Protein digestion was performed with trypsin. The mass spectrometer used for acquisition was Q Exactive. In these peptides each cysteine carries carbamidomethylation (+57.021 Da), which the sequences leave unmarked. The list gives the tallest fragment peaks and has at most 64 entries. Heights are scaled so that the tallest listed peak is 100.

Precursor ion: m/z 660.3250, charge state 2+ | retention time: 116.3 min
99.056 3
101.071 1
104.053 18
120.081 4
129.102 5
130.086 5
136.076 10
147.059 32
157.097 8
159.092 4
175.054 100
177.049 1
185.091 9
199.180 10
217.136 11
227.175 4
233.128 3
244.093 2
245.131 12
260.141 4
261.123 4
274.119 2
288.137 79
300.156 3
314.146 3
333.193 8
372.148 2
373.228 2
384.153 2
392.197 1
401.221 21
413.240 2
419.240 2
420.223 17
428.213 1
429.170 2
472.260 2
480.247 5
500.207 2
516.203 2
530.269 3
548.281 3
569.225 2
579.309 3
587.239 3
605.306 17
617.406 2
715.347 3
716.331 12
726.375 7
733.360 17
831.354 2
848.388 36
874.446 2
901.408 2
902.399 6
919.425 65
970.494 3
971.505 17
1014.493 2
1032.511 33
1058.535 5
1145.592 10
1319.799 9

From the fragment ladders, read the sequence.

The precursor, m/z 660.3250 with charge state 2+, has neutral mass 1318.635 Da.

y ladder, starting at 19.018 for water plus a proton, read from the C-terminus:
y2 333.193: +314.175 = a gap that may be K + W (this step gives no order)
y3 420.223: +87.030 = S
y4 548.281: +128.058 = Q
y5 605.306: +57.025 = G
y6 733.360: +128.054 = Q
y7 848.388: +115.028 = D
y8 919.425: +71.037 = A
y9 1032.511: +113.086 = L/I
y10 1145.592: +113.081 = L/I
The whole peptide (MH+) lies 174.05 above the last y ion, matching possibly S + S

For the b series, read from the N-terminus and start from a proton (1.007):
b 175.054: +174.047 = possibly S + S
b 288.137: +113.083 = L/I
b 401.221: +113.084 = L/I
b 472.260: +71.039 = A
b 715.347: +243.087 = a gap that may be D + Q, or E + N, or G + W (this step gives no order)

So far the sequence reads (174.047 Da)LLADQGQS(314.175 Da), with masses in place of the unread parts. Leu and Ile weigh the same, so both are written L.

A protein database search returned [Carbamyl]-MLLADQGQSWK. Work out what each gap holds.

174.047 Da is [Carbamyl]-M, whose residues add up to 174.046.
314.175 Da is WK, whose residues add up to 314.174.
Calculated mass 1318.634 Da; observed 1318.635 Da.

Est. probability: 0.90
Annotation: b1+ (175.054), b2+ (288.137), y8+ (919.425), y7+ (848.388), y9+ (1032.511), a1+ (147.059), b3+ (401.221), imm(M) (104.053), y3+ (420.223), y6+ (733.360), y5+ (605.306), y6-NH3+ (716.331), y10+ (1145.592), internal LL-CO (199.180), y2+ (333.193), y8-NH3+ (902.399), y1-H2O+ (129.102), y1-NH3+ (130.086), internal LL (227.175), a2+ (260.141), imm(W) (159.092), internal QGQ (314.146), y4+ (548.281), y4-H2O+ (530.269), internal LAD (300.156), b6+ (715.347), y9-H2O+ (1014.493), internal DQ (244.093), y7-NH3+ (831.354), b4+ (472.260), y8-H2O+ (901.408), internal SW (274.119), internal ADQG (372.148), a3+ (373.228), internal DQGQ (429.170), internal LLAD (413.240), internal LADQ (428.213), imm(Q) (101.071)